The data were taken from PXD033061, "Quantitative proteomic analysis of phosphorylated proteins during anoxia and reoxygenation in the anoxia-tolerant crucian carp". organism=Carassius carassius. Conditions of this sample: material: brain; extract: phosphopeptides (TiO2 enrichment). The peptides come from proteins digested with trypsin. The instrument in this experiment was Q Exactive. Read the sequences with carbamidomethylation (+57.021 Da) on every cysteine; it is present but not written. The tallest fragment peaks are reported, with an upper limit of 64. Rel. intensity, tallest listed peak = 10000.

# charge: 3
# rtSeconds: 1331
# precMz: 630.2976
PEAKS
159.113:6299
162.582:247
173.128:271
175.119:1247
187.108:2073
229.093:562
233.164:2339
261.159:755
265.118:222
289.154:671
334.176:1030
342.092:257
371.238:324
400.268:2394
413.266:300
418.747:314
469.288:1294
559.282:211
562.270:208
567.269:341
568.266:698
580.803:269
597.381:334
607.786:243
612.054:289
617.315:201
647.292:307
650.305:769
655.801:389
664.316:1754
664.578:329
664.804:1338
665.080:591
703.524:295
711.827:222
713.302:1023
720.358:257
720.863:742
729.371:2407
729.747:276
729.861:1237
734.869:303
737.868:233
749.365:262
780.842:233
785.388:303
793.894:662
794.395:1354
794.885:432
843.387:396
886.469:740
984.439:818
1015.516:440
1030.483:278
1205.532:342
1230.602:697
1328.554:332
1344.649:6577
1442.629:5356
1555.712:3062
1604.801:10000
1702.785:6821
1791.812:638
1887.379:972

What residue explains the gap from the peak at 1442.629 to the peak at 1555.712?
For a gap of 113.083, the match is leucine or isoleucine (L/I), with residue mass 113.084.

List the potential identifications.
SVFLNNTESSDKS[+79.9663]PKR (99%)

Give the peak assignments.
a(2) 159.113, y(1) 175.119, b(2) 187.108, internal-NN 229.093, internal-FL-CO 233.164, internal-FL 261.159, b(3) 334.176, y(3) 400.268, y(4)-H3PO4 469.288, y(4) 567.269, y(14)+++ 568.266, y(5)-H3PO4 597.381, y(11)-H2O++ 655.801, y(11)++ 664.804, y(12)-NH3++ 713.302, y(13)-H3PO4++ 729.371, y(14)-NH3++ 843.387, y(8)-H3PO4 886.469, y(8) 984.439, y(9)-H3PO4 1015.516, y(11)-H3PO4 1230.602, y(12)-H3PO4 1344.649, y(12) 1442.629, y(13) 1555.712, y(14)-H3PO4 1604.801, y(14) 1702.785